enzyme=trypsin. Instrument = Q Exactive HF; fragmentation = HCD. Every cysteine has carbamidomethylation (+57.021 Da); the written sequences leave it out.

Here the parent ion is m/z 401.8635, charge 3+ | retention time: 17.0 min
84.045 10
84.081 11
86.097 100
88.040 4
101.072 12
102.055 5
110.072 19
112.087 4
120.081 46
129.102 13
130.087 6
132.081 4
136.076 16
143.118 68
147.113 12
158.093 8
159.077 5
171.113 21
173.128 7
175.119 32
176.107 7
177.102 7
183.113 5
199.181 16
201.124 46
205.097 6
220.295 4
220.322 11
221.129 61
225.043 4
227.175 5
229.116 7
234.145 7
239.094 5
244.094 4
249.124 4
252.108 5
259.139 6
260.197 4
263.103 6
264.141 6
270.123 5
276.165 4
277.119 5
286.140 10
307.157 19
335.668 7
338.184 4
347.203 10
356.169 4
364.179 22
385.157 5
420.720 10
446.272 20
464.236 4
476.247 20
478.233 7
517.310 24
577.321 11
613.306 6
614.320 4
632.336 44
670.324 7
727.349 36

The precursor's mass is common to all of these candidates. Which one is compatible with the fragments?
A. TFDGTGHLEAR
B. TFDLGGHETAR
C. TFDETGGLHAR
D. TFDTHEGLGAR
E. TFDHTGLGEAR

Choice B (TFDLGGHETAR). How many b and y ions does each candidate match? 4 for A, 12 for B, 4 for C, 4 for D and 4 for E.

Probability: 98%
Peak assignments:
84.045: imm. E-H2O
86.097: imm. L/I
88.040: imm. D
102.055: imm. E
110.072: imm. H
112.087: imm. R-NH3
120.081: imm. F
143.118: internal LG-CO
158.093: y1-NH3+
171.113: internal LG
175.119: y1+
201.124: internal DL-CO
221.129: a2+
229.116: internal DL
249.124: b2+
252.108: internal GGH
263.103: internal FD
286.140: internal DLG
307.157: y5++
335.668: y6++
347.203: y3+
364.179: y7++
420.720: y8++
476.247: y4+
478.233: y9++
613.306: y5+
670.324: y6+
727.349: y7+